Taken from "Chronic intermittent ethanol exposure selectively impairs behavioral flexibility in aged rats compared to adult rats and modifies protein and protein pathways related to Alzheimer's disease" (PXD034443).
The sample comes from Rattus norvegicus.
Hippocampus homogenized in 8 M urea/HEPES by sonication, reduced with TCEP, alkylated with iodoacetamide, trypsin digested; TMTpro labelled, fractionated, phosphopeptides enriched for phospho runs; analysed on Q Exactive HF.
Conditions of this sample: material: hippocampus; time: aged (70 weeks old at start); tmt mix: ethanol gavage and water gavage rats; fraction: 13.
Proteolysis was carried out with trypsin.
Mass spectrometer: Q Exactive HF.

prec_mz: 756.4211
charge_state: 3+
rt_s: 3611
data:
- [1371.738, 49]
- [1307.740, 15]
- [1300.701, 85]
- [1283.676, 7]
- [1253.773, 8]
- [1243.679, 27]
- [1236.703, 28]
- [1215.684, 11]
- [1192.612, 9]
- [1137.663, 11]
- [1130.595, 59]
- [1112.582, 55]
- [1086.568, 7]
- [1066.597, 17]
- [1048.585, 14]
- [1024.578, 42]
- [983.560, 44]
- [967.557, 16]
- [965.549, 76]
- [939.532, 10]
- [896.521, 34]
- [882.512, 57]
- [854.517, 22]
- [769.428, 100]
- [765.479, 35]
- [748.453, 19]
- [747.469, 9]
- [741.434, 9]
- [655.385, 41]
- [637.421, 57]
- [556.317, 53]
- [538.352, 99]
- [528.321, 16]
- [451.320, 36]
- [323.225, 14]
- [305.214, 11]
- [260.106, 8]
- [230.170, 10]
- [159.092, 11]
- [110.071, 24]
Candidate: [TMTpro]-GGHVNLTM[Oxidation]LGAMQVSK[TMTpro] [0.99]
Modified residues: a TMTpro tag on the N-terminus, oxidation on M8 and a TMTpro tag on K16
Calculated monoisotopic mass: 2266.2423 Da
Share of listed intensity explained: 93%
Cleavages seen: 13 of 15
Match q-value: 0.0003
Source protein: Succinyl-CoA:3-ketoacid coenzyme A transferase 1, mitochondrial (Oxct1, B2GV06)
Protein positions: 391-406
Explained peaks:
- 769.428: b5
- 538.352: y2
- 1300.701: b10
- 965.549: b7-H2O
- 1130.595: b8
- 637.421: y3
- 882.512: b6
- 1112.582: b8-H2O
- 556.317: b3
- 1371.738: b11
- 983.560: b7
- 1024.578: y7
- 655.385: b4
- 451.320: y1
- 765.479: y4
- 896.521: y5
- 1236.703: b10-CH4SO
- 1243.679: b9
- 110.071: imm(H)
- 854.517: a6
- 748.453: y4-NH3
- 1066.597: b8-CH4SO
- 528.321: a3
- 967.557: y6
- 1307.740: b11-CH4SO
- 305.214: intact tag
- 1137.663: y8
- 1215.684: a9
- 741.434: a5
- 747.469: y4-H2O
- 260.106: int. MQ
- 1283.676: b10-NH3